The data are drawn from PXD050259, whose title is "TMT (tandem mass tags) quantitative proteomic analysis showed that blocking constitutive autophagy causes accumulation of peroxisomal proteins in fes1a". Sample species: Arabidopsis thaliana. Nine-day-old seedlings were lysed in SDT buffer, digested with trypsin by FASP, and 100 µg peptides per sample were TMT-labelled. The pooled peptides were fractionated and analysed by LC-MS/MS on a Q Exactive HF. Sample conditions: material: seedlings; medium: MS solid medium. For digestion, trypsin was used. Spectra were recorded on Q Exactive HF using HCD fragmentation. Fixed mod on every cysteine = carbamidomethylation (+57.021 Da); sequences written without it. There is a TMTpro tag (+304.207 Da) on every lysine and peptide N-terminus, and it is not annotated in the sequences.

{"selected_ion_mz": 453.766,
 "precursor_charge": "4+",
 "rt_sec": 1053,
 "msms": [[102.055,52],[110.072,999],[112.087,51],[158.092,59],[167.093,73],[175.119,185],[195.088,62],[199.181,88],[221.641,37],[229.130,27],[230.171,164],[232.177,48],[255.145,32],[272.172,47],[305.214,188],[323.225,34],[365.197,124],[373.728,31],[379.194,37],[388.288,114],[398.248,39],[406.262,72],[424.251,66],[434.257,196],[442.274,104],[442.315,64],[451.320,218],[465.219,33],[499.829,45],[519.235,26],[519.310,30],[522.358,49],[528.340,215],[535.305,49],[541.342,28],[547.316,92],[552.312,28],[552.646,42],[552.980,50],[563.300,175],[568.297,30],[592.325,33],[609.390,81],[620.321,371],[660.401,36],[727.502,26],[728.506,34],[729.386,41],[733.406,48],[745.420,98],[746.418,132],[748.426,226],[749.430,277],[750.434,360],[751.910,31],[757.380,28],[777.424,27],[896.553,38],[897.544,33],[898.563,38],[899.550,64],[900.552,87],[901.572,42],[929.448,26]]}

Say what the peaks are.
y1+ +K 451.320 | y2++ +K 442.315 | y3++ +D 499.829 | y4++ +G 528.340 | y5+++ +H 398.248 | b1+ +E 434.257 | b2+ +E 563.300 | b3+ +G 620.321 | b4+ +H 757.380 | b4++ 379.194 | b6++ +GD 465.219 | a1+ 406.262 | a2+ 535.305 | a3+ 592.325 | a4+ 729.386 | internal-GH-CO 167.093 | internal-GH 195.088 | imm. E 102.055 | imm. H 110.072 | tag ion 305.214

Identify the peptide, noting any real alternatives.
#1 EEGHGDKK, 99%

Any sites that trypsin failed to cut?
The chain stayed uncut after K7, which makes 1.

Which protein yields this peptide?
Linoleate 9S-lipoxygenase 1 (LOX1, Q06327), residues 675 to 682 (shared; other genes: 2).